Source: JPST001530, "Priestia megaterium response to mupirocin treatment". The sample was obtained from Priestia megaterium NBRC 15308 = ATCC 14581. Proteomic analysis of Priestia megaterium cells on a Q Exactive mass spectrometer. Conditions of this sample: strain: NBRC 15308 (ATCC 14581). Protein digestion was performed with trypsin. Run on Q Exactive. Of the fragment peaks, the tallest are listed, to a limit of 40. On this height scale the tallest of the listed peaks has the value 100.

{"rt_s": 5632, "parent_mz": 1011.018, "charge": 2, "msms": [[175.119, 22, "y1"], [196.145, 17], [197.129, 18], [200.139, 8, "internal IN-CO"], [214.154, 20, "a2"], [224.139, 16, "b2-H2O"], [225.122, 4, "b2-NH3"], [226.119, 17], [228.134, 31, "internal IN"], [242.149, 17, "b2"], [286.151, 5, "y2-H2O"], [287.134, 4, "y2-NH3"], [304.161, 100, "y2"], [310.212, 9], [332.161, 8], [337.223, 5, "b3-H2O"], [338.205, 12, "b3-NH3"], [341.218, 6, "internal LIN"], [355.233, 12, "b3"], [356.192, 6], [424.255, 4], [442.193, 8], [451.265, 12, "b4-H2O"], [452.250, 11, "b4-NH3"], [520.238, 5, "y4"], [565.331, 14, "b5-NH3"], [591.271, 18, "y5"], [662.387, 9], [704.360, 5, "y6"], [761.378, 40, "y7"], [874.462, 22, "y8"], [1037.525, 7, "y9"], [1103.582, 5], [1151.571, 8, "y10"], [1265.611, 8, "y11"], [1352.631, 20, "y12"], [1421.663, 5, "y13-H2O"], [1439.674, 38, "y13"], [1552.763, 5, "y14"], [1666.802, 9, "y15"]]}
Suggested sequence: QLINLSSNNYLGLATDER [secure, 99%]
Chemical formula: C86H141N25O31
Species: Priestia megaterium
Precursor neutral mass: 2020.021 Da